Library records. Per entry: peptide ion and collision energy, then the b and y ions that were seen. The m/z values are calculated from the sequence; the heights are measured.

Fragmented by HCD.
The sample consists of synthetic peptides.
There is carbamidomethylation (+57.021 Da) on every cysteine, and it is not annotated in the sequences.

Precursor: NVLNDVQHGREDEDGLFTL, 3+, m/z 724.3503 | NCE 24
> 969.9507|100 b17^2+
> 896.4164|98 b16^2+
> 233.1496|53 y2
> 979.4661|31 y17^2+
> 1020.4745|25 b18^2+
> 839.8745|25 b15^2+
> 132.1019|17 y1
> 214.1186|16 b2
> 811.3637|9 b14^2+
> 380.2180|6 y3
> 922.9241|6 y16^2+
> 327.2027|3 b3
> 753.8502|2 b13^2+
> 689.3289|2 b12^2+
> 920.4584|1 b8
> 556.2725|1 b5
> 655.3409|1 b6
> 865.9026|1 y15^2+
> 441.2456|1 b4
> 783.3995|1 b7
> 1251.5852|1 y11
> 1029.0004|1 y18^2+

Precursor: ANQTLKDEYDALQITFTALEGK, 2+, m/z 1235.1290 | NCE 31
> 866.4618|100 y8
> 618.3457|79 y6
> 446.2609|72 y4
> 204.1343|63 y2
> 415.1936|61 b4
> 333.1768|61 y3
> 517.2980|61 y5
> 765.4141|49 y7
> 979.5459|48 y9
> 1178.5323|46 b10
> 900.4421|41 b8
> 528.2776|40 b5
> 771.3995|40 b7
> 1107.6045|38 y10
> 1291.7256|34 y12
> 1813.8854|33 y16
> 1362.6536|32 b12
> 625.2884|32 b11^2+
> 314.1459|30 b3
> 745.8597|30 b13^2+
> 1490.7122|28 b13
> 1249.5696|25 b11
> 1220.6885|25 y11
> 1406.7526|25 y13
> 1569.8159|23 y14
> 186.0873|21 b2
> 1063.5055|20 b9
> 681.8304|19 b12^2+
> 852.9256|19 b15^2+
> 971.4938|18 y17^2+
> 1941.9803|17 y17
> 802.4017|16 b14^2+
> 1698.8585|15 y15
> 1078.5597|15 y19^2+
> 147.1128|13 y1
> 656.3726|8 b6
> 1028.0359|8 y18^2+
> 1142.5890|7 y20^2+

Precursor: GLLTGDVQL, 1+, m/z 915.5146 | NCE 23
> 656.3614|100 b7
> 784.4199|56 b8
> 632.3250|33 y6
> 557.2930|21 b6
> 745.4091|21 y7
> 260.1605|12 y2
> 531.2773|10 y5
> 385.2445|7 b4
> 359.2289|7 y3
> 284.1969|5 b3
> 474.2558|3 y4
> 171.1128|1 b2
> 132.1019|1 y1

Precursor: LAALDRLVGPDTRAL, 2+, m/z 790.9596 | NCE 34
> 460.2878|100 y4
> 1121.6313|61 b11
> 734.4175|29 y14^2+
> 549.3250|24 y10^2+
> 729.3890|12 y7
> 689.8937|11 b13^2+
> 256.1656|10 b3
> 185.1284|10 b2
> 941.5414|7 y9
> 852.5302|7 b8
> 828.4574|7 y8
> 640.3777|7 b6
> 753.4617|4 b7
> 909.5516|4 b9
> 698.8990|4 y13^2+
> 672.3675|3 y6
> 359.2401|3 y3
> 725.4122|3 b14^2+
> 132.1019|2 y1
> 203.1390|2 y2
> 1222.6790|1 b12
> 369.2496|1 b4
> 606.8384|1 y11^2+

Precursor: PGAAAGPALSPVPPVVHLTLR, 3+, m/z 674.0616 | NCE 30
> 516.3217|100 y9^2+
> 1031.6360|28 y9
> 989.5414|15 b12
> 934.5833|14 y8
> 793.4203|13 b10
> 467.7953|12 y8^2+
> 297.1557|8 b4
> 593.3042|8 b8
> 706.3882|6 b9
> 226.1186|5 b3
> 368.1928|5 b5
> 639.3937|5 y5
> 1227.7572|4 y11
> 425.2143|4 b6
> 738.4621|4 y6
> 155.0815|3 b2
> 175.1190|3 y1
> 837.5305|2 y7
> 890.4730|2 b11
> 798.4852|2 y15^2+
> 502.3347|2 y4
> 1314.7892|1 y12
> 826.9960|1 y16^2+
> 369.7347|1 y6^2+
> 389.2507|1 y3
> 657.8983|1 y12^2+
> 614.3823|1 y11^2+
> 320.2005|1 y5^2+
> 522.2671|1 b7
> 419.2689|1 y7^2+
> 288.2030|1 y2
> 565.8558|1 y10^2+

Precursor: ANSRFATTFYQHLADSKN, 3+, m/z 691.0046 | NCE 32
> 862.4130|100 b15^2+
> 712.8389|90 b12^2+
> 712.8439|90 y12^2+
> 133.0608|82 y1
> 1287.6117|74 b11
> 996.4897|63 b9
> 348.1878|59 y3
> 769.3810|51 b13^2+
> 647.3260|50 b6
> 647.3359|50 y6
> 849.4213|48 b8
> 784.3948|36 y7
> 1159.5531|35 b10
> 534.2518|33 y5
> 804.8995|33 b14^2+
> 905.9290|27 b16^2+
> 748.3624|25 y13^2+
> 748.3737|25 b7
> 261.1557|20 y2
> 392.7010|20 y7^2+
> 969.9765|17 b17^2+
> 463.2147|13 y4
> 186.0873|9 b2
> 644.3094|9 b11^2+
> 1075.5167|8 y9
> 498.7485|7 b9^2+
> 576.2889|7 b5
> 429.2205|6 b4
> 580.2802|6 b10^2+
> 943.4632|6 y16^2+
> 912.4534|6 y8
> 425.2143|6 b8^2+
> 538.2620|6 y9^2+
> 611.7962|4 y10^2+
> 1424.6705|4 b12
> 1424.6804|4 y12
> 662.3200|3 y11^2+
> 374.6905|2 b7^2+
> 456.7303|2 y8^2+
> 1222.5851|2 y10
> 324.1666|2 b6^2+
> 324.1716|2 y6^2+
> 273.1194|1 b3

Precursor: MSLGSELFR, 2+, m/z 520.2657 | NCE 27
> 708.3675|100 y6
> 821.4516|71 y7
> 908.4836|68 y8
> 219.0798|32 b2
> 651.3461|20 y5
> 411.2294|14 y7^2+
> 564.3140|9 y4
> 435.2714|7 y3
> 322.1874|4 y2
> 175.1190|3 y1
> 332.1638|3 b3
> 454.7455|2 y8^2+

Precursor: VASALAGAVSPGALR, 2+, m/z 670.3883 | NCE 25
> 827.4622|100 b10
> 827.4734|100 y9
> 898.5105|61 y10
> 600.3464|43 y6
> 513.3031|42 b6
> 513.3143|42 y5
> 699.4148|36 y7
> 442.2660|24 b5
> 770.4519|18 y8
> 641.3617|15 b8
> 329.1819|14 b4
> 1011.5945|12 y11
> 570.3246|10 b7
> 740.4301|9 b9
> 171.1128|8 b2
> 258.1448|7 b3
> 175.1190|4 y1
> 1082.6317|4 y12
> 288.2030|3 y2
> 585.3355|2 y13^2+

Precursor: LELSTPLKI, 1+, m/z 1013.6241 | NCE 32
> 470.3337|100 y4
> 260.1969|41 y2
> 243.1339|28 b2
> 571.3813|15 y5
> 356.2180|13 b3
> 771.4974|12 y7
> 658.4134|9 y6
> 900.5400|9 y8
> 373.2809|6 y3
> 882.5295|5 b8
> 443.2500|3 b4
> 544.2977|3 b5
> 754.4345|3 b7
> 641.3505|2 b6

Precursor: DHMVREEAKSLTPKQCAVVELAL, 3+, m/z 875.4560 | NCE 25
> 699.3457|100 b12^2+
> 1155.0725|76 b20^2+
> 1041.0170|54 b18^2+
> 1090.5511|48 b19^2+
> 203.1390|20 y2
> 991.4828|16 b17^2+
> 648.8219|16 b11^2+
> 548.7639|15 b9^2+
> 316.2231|12 y3
> 897.3883|11 b7
> 1247.1331|11 b22^2+
> 445.2657|8 y4
> 132.1019|5 y1

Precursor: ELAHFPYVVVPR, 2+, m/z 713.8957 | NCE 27
> 829.4930|100 y7
> 976.5615|38 y8
> 598.2984|34 b5
> 451.2299|24 b4
> 557.3138|21 y9^2+
> 592.8324|12 y10^2+
> 272.1717|6 y2
> 1113.6204|5 y9
> 649.3744|4 y11^2+
> 371.2401|4 y3
> 243.1339|3 b2
> 470.3085|3 y4
> 732.4403|3 y6
> 1155.6198|3 b10
> 1184.6575|3 y10
> 569.3770|2 y5
> 1056.5513|2 b9
> 488.7844|2 y8^2+
> 957.4828|1 b8
> 175.1190|1 y1
> 695.3511|1 b6
> 314.1711|1 b3
> 858.4145|1 b7
> 415.2502|1 y7^2+

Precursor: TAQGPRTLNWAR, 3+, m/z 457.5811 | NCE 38
> 599.8256|100 y10^2+
> 535.7963|89 y9^2+
> 175.1190|64 y1
> 635.3442|46 y11^2+
> 173.0921|32 b2
> 546.2783|27 y4
> 760.4100|27 y6
> 507.2856|22 y8^2+
> 659.3624|19 y5
> 432.2354|16 y3
> 246.1561|14 y2
> 611.3260|7 b6
> 306.1666|5 b6^2+
> 458.7592|2 y7^2+
> 712.3737|1 b7
> 939.5007|1 b9
> 563.2936|1 b10^2+

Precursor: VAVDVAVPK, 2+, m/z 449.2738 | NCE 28
> 244.1656|100 y2
> 171.1128|92 b2
> 727.4349|50 y7
> 385.2082|41 b4
> 628.3665|34 y6
> 798.4720|30 y8
> 513.3395|17 y5
> 484.2766|15 b5
> 414.2711|11 y4
> 555.3137|11 b6
> 343.2340|10 y3
> 364.2211|8 y7^2+
> 270.1812|8 b3
> 147.1128|4 y1
> 399.7396|1 y8^2+
> 257.1734|1 y5^2+
> 654.3821|1 b7
> 314.6869|1 y6^2+

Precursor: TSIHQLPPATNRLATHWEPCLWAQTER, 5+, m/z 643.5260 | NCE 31
> 604.3049|100 y5
> 533.2678|53 y4
> 790.3842|35 y6
> 680.3726|34 b6
> 771.0515|33 b20^3+
> 685.3571|29 b18^3+
> 567.2885|27 b5
> 405.2092|27 y3
> 1027.5320|20 b18^2+
> 1160.5518|20 y9
> 175.1190|14 y1
> 580.7795|14 y9^2+
> 845.4167|14 y21^3+
> 439.2299|13 b4
> 813.0659|11 y20^3+
> 717.7080|10 b19^3+
> 869.9710|10 b16^2+
> 903.4683|8 y7
> 808.7462|8 b21^3+
> 642.3428|6 b17^3+
> 304.1616|6 y2
> 801.4415|5 b15^2+
> 389.2163|4 b7^2+
> 963.0107|4 b17^2+
> 395.6957|4 y6^2+
> 340.6899|4 b6^2+
> 284.1479|3 b5^2+
> 189.0870|3 b2
> 1289.5942|3 y10
> 1063.4989|3 y8
> 580.3164|2 b16^3+
> 302.6561|2 y5^2+
> 1219.0951|2 y20^2+
> 750.9177|1 b14^2+
> 267.1375|1 y4^2+